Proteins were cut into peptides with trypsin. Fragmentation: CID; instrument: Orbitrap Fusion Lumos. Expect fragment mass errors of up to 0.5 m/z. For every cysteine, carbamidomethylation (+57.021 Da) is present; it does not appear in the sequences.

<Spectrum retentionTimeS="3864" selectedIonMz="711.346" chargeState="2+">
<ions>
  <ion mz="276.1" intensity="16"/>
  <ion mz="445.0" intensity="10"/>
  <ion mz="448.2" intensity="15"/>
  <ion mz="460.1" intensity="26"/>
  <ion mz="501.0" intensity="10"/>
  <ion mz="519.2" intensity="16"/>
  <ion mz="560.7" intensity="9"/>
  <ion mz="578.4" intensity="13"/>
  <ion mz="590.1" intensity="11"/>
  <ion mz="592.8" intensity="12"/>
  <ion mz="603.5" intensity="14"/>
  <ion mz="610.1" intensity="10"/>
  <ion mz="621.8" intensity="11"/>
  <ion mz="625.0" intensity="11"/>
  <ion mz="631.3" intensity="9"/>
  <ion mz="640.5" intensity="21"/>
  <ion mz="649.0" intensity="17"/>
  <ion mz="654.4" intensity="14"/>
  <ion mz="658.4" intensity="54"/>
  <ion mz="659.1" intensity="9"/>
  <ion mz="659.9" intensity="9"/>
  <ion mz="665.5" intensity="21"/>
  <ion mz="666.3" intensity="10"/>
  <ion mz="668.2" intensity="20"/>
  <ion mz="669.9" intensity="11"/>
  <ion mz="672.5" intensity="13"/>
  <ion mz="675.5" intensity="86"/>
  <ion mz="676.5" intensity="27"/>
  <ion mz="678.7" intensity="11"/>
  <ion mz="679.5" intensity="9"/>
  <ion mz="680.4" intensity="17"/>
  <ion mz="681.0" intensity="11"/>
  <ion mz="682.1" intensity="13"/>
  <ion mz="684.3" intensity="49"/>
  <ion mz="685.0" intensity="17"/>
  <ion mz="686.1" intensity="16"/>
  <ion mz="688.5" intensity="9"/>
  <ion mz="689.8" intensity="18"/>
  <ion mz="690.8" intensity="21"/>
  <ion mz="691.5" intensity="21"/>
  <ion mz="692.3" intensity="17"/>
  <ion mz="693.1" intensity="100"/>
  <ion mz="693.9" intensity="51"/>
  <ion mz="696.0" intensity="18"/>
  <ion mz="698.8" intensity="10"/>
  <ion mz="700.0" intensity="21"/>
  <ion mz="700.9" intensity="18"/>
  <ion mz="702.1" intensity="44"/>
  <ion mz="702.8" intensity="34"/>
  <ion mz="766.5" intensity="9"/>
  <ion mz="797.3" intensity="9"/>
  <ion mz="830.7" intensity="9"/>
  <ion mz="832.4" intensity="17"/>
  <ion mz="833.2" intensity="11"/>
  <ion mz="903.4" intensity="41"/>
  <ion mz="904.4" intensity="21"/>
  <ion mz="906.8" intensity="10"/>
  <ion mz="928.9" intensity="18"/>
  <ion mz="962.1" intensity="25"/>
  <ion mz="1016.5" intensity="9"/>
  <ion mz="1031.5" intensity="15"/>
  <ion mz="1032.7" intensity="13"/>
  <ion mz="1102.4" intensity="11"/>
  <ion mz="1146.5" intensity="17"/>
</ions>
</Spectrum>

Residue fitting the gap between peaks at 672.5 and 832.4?
Peak-to-peak difference 159.9; matches cysteine (C) with carbamidomethylation, residue mass 160.0.

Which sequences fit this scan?
#1 GDM(ox)AGAACVLAITR [secure, 99%]

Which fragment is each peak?
276.1 [y_2+], 460.1 [y_4+], 672.5 [y_6+], 832.4 [y_7+], 903.4 [y_8+], 1031.5 [y_10+], 1102.4 [y_11+], 448.2 [b_5+], 519.2 [b_6+], 590.1 [b_7+], 962.1 [b_10+], 1146.5 [b_12+], 501.0 [b_6-H2O+], 702.1 [precursor-H2O++], 833.2 [y_7+ isotope], 904.4 [y_8+ isotope]

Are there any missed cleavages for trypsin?
No missed cleavages.

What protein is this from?
Cytosol aminopeptidase (PIBRA_LOCUS14077, A0A9P0TZM6, Pieris brassicae), residues 1280 to 1293; number of other genes with the same peptide: 1.

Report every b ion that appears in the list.
b5, b6, b7, b10 and b12.

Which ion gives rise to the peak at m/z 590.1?
m/z 590.1, ion b_7+, the first 7 residues (GDMAGAA), charge 1+.